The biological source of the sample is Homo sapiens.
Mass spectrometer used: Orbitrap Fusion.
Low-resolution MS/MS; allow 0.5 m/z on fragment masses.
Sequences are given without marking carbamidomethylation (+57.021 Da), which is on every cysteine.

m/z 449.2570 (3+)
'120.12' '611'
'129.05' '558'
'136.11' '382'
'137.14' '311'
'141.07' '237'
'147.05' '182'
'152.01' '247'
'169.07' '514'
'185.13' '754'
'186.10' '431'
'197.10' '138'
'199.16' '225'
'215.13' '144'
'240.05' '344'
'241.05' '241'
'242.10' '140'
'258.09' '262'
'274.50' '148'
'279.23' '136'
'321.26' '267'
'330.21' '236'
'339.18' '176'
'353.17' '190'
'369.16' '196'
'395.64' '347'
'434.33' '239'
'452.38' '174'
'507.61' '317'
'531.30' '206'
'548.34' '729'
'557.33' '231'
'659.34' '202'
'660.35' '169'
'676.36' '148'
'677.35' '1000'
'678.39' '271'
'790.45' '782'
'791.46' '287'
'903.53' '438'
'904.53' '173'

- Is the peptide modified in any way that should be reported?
  Yes. What should be reported: a heavy SILAC label on K10 and a heavy SILAC label on R11.

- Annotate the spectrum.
  185.13 [y1 +R(+10)], 321.26 [y2 +K(+8)], 434.33 [y3 +I], 548.34 [y4 +N], 677.35 [y5 +E], 339.18 [y5²⁺], 790.45 [y6 +L], 395.64 [y6²⁺], 903.53 [y7 +L], 452.38 [y7²⁺], 531.30 [y4-NH3], 659.34 [y5-H2O], 330.21 [y5-H2O²⁺], 169.07 [b2-NH3], 678.39 [y5 13C], 791.46 [y6 13C], 904.53 [y7 13C]

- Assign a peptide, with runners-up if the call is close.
  GQEQLLENIK(+8)R(+10), 99%

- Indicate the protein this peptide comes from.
  Heat shock factor protein 1 (HSF1, Q00613), residues 107 to 117.

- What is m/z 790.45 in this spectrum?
  The peak at m/z 790.45 is y6: the last 6 residues (LENIKR), charge 1+.

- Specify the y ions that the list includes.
  y1, y2, y3, y4, y5, y6 and y7.

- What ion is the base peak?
  Peak m/z 677.35 -> y5: the last 5 residues (ENIKR), charge 1+.